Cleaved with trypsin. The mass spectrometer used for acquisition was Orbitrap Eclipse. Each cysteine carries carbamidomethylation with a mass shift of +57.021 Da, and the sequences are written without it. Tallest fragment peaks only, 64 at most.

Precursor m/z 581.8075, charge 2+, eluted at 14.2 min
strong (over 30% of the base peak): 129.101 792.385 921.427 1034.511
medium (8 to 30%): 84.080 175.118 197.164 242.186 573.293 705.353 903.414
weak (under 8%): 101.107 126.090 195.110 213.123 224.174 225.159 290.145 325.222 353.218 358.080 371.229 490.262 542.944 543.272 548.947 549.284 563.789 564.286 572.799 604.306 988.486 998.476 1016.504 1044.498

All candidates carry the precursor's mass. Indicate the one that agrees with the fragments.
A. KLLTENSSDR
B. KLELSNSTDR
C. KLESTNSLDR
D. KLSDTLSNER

Answer: C

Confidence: high, 99%
Peaks accounted for: 84.080 -> K-NH3 immonium, 101.107 -> a1, 175.118 -> y1, 224.174 -> b2-H2O, 225.159 -> b2-NH3, 242.186 -> b2, 290.145 -> y2, 353.218 -> b3-H2O, 371.229 -> b3, 490.262 -> y4, 572.799 -> p-H2O^2, 573.293 -> p-NH3^2, 604.306 -> y5, 705.353 -> y6, 792.385 -> y7, 903.414 -> y8-H2O, 921.427 -> y8, 988.486 -> b9, 1016.504 -> y9-H2O, 1034.511 -> y9